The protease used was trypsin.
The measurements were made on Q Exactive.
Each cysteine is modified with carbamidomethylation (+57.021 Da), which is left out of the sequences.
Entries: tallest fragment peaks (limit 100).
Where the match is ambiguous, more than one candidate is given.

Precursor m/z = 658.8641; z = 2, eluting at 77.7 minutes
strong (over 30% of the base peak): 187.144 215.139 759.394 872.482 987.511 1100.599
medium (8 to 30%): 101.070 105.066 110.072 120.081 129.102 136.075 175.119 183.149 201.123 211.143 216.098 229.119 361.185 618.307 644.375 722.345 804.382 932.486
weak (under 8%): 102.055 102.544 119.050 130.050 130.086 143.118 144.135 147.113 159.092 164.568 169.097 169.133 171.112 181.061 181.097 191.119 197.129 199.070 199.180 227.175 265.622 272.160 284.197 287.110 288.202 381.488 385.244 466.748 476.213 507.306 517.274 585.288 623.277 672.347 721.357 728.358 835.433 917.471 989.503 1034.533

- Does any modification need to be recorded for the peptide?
  Affirmative: deamidation on N9.

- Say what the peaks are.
  175.119,y1
361.185,y3
476.213,y4
623.277,y5
722.345,y6
835.433,y7
932.486,y8
466.748,y8++
517.274,y9++
171.112,b2
284.197,b3
385.244,b4
143.118,a2
120.081,imm(F)

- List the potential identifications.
  GLITPIVFN(deam)ADR (confidence 0.99)

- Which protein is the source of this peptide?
  dihydrolipoyllysine-residue acetyltransferase (Dlat, Q9VM14), residues 384 to 395 (other genes whose proteins hold it: 1).

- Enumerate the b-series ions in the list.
  b2, b3 and b4.